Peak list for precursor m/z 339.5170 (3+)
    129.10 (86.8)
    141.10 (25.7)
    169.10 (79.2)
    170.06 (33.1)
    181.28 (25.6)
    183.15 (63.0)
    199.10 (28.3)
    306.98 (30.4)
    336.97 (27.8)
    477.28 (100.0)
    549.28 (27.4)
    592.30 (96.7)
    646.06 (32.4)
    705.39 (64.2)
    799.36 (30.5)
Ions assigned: 477.28 y4, 592.30 y5 +D, 705.39 y6 +L
Peptide candidates:
#1 VDPLDSKSR: fairly high
Molecular formula: C42H73N13O16 | Theoretical neutral mass: 1015.5298 Da | Precursor mass error: -0.6 ppm | Intensity explained: 35% | Cleavages seen: 3 of 8

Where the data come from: Experimental condition: material: conidial surface peptides (trypsin shaving); medium: potato dextrose agar. The enzyme used for digestion was trypsin. Acquired on Q Exactive HF.